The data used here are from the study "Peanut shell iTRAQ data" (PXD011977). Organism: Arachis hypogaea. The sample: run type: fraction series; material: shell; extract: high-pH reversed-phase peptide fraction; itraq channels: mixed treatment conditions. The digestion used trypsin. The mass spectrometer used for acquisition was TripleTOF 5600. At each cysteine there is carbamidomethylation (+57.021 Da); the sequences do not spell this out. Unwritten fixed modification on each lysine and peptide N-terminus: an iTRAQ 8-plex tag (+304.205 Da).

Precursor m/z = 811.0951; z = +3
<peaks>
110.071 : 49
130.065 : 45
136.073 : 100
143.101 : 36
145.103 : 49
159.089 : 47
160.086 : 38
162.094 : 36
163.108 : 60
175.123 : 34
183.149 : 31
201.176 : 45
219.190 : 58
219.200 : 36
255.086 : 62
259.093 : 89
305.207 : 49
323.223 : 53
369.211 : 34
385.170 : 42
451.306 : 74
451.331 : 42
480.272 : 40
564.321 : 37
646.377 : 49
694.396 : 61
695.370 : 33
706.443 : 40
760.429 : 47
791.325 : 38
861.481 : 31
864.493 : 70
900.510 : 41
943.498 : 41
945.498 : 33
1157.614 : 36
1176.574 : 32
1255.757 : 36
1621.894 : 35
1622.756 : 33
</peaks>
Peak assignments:
y6 694.396
y8 +GL 864.493
b3 +NQV 646.377
b5 +GG 760.429
b8 +WTE 1176.574
immonium Y 136.073
immonium W 159.089
Top candidate: NQVGGWTEVYEGLTFATVR
Certainty: 0.90
Monoisotopic mass: 2430.2486 Da
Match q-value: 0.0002
Order not shown by the fragments: N1-V3, W6-E8, V9-E11, G12-L13, T14-R19